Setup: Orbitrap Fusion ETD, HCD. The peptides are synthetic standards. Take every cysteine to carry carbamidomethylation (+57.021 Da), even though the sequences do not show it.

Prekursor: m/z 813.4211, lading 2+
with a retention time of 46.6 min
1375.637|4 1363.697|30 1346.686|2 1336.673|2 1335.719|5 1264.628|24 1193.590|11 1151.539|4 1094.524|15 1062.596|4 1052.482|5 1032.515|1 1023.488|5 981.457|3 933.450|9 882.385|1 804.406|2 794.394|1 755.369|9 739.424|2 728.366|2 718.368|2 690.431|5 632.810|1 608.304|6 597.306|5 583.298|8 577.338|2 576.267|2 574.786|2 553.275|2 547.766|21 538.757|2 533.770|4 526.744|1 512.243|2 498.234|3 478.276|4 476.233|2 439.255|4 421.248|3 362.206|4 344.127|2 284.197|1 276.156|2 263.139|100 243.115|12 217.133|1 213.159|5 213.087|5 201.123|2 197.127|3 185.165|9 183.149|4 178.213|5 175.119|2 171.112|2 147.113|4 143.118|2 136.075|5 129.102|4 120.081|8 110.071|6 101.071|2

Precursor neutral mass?
1624.828 Da, i.e. (m/z − 1.00728) × 2.

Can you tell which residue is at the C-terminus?
F, that is, phenylalanine.

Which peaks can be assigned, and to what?
263.139: y(2) | 1363.697: b(13) | 1264.628: b(12) | 547.766: b(10)^2 | 1094.524: b(10) | 1193.590: b(11) | 755.369: b(6) | 185.165: a(2) | 120.081: immonium F | 110.071: immonium H | 608.304: b(5) | 213.159: b(2) | 597.306: b(11)^2 | 1335.719: a(13) | 1023.488: b(9) | 362.206: y(3) | 197.127: internal-VP | 538.757: b(10)-18^2 | 143.118: internal-AV-28 | 512.243: b(9)^2 | 171.112: internal-AV | 804.406: p-18^2

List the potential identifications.
VIEEHFGPNAVAVPF
Match probability: 0.99

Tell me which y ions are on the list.
y2 and y3.

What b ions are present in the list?
b2, b5, b6, b9, b10, b11, b12 and b13.

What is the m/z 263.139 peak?
m/z 263.139 represents y(2), namely the last 2 residues (PF), charge 1+.

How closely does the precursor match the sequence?
Referenced to the computed m/z of 813.4197, the error is +1.7 ppm.